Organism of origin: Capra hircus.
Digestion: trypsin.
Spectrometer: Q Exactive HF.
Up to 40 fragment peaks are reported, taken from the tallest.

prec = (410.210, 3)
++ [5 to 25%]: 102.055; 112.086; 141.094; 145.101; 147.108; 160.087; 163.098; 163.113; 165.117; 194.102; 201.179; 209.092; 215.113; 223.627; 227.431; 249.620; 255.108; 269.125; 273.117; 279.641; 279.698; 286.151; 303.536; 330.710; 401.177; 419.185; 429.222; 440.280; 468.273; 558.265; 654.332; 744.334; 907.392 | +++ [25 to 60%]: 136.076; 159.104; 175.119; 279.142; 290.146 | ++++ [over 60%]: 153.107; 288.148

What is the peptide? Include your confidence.
[iTRAQ8plex]-YADERDR
Conf.: 0.98

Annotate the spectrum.
y_4++ 288.148; y_1 175.119; imm(Y) 136.076; y_4-H2O++ 279.142; y_2 290.146; y_3++ 223.627; b_1 468.273; imm(R-NH3) 112.086; b_3 654.332; y_4-NH3++ 279.641; y_4-NH3 558.265; int(DER) 401.177; y_2-NH3 273.117; a_1 440.280; y_6-NH3 744.334; imm(E) 102.055; int(ER) 286.151; y_3-NH3 429.222; y_3-NH3++ 215.113

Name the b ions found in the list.
b1 and b3.

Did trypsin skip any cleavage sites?
The chain stayed uncut after R5, which makes 1.